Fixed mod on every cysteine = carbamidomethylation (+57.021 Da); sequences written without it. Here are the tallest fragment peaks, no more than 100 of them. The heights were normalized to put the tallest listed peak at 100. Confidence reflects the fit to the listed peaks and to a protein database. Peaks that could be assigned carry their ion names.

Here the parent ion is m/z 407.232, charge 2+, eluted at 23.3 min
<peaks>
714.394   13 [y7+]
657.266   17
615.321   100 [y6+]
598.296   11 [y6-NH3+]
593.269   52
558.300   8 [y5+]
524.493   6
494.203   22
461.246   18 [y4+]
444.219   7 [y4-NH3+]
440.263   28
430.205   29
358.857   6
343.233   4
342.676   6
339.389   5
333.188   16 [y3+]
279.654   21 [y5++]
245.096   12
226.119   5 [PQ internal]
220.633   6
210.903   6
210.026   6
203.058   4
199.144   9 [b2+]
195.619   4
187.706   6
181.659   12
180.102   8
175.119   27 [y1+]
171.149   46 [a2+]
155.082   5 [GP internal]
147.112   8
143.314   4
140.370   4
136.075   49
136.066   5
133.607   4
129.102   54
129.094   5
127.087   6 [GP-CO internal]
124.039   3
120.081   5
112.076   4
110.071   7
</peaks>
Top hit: VVGPQGTR (confident)
Molecular formula: C34H60N12O11 | Backbone bonds with an ion: 6 of 7 | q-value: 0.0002 | Taxon: Mycobacterium tuberculosis

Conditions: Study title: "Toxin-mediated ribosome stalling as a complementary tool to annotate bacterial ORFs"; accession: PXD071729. Material from Mycobacterium tuberculosis H37Rv was analysed. The study uses induction of the ribosome-stalling toxin VapC4 in Mycobacterium tuberculosis to find newly synthesized proteins and help annotate open reading frames. A vapC4 expression plasmid was induced (or not) with anhydrotetracycline in a parental strain and a vapBC4 deletion strain, and nascent proteins were labelled and enriched. The proteins underwent trypsin digestion. Acquisition instrument: Orbitrap Eclipse.